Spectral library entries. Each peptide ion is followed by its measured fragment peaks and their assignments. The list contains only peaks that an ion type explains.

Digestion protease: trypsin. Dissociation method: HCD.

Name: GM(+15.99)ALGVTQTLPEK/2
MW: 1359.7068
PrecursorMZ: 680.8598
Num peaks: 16
141.066 6 b2-CH4SO
147.112 15 y1
205.064 89 b2
227.102 12 int PE
230.113 7 int TQ
258.146 6 y2-H2O
276.101 100 b3
361.192 8 a4
373.208 88 y3
389.184 6 b4
486.295 23 y4
587.339 11 y5
816.441 46 y7
972.534 89 y9
1085.609 24 y10
1156.660 13 y11
Probability: 0.99

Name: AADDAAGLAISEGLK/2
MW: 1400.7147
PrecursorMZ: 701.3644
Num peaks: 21
143.081 15 b2
143.117 13 int GL-CO
147.113 26 y1
171.112 11 int GL
187.071 10 int AD
231.061 11 int DD
242.149 11 int AGL
258.108 20 b3
260.197 21 y2
302.099 37 int ADD
317.219 41 y3
373.136 59 b4
426.161 16 b5-H2O
444.175 15 b5
446.261 13 y4
533.296 76 y5
646.380 22 y6
717.420 51 y7
887.521 100 y9
958.556 68 y10
1259.657 18 y13
Probability: 0.99

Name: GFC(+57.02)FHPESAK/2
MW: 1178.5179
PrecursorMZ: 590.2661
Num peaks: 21
147.112 20 y1
159.077 3 int SA
177.102 46 a2
201.122 5 y2-NH3
205.096 5 b2
218.149 4 y2
227.102 4 int PE
280.112 7 int FC(+57.02)-CO
305.181 17 y3
308.107 5 int FC(+57.02)
314.134 6 int PES
365.128 17 b3
434.225 7 y4
513.268 5 y5-H2O
531.276 100 y5
621.258 15 a5
649.256 17 b5
650.331 7 y6-H2O
668.340 26 y6
815.405 19 y7
975.441 20 y8
Probability: 0.99

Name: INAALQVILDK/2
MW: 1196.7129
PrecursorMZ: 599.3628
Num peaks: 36
147.113 20 y1
158.092 14 int NA-CO
185.128 4 int AL
186.087 21 int NA
200.140 20 a2
201.123 15 int LD-CO
211.107 28 b2-NH3
213.160 4 int VI
228.134 100 b2
229.117 4 int LD
242.150 20 int LQ
257.124 21 int NAA
262.139 33 y2
282.147 5 b3-NH3
299.172 54 b3
313.188 16 int ALQ
341.219 21 int LQV
342.217 11 a4
353.183 24 b4-NH3
370.209 23 b4
375.224 40 y3
384.224 5 int AALQ
412.258 20 int ALQV
454.304 16 int LQVI
466.268 11 b5-NH3
483.295 17 b5
488.309 51 y4
587.374 38 y5
697.420 4 y6-H2O
698.408 24 y6-NH3
715.435 51 y6
828.520 71 y7
899.554 51 y8
970.596 69 y9
1084.639 37 y10
1085.640 43 y10 iso1
Probability: 0.99

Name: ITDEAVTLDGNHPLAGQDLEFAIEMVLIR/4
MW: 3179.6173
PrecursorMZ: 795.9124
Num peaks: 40
175.119 26 y1
187.144 13 a2
191.118 6 int FA-CO
201.086 6 int EA
201.123 9 int VT
215.139 21 b2
217.081 8 int TD
219.113 7 int FA
229.118 7 int LD
243.134 18 int LE
245.077 11 int DE
271.176 6 y2-NH3
288.203 24 y2
301.115 9 int GQD
312.156 8 b3-H2O
316.113 23 int DEA
330.166 8 b3
346.125 8 int TDE
401.286 29 y3
415.183 8 int DEAV
417.160 22 int TDEA
459.209 11 b4
500.355 31 y4
512.237 7 b5-H2O
530.244 18 b5
611.301 8 b6-H2O
629.313 17 b6
631.396 69 y5
712.357 12 b7-H2O
730.365 10 b7
742.431 6 y6-H2O
760.438 100 y6
774.389 7 b15++
825.429 8 b8-H2O
873.523 85 y7
924.444 23 b18++
944.558 51 y8
980.983 8 b19++
1045.504 11 b20++
1091.625 37 y9
Probability: 0.99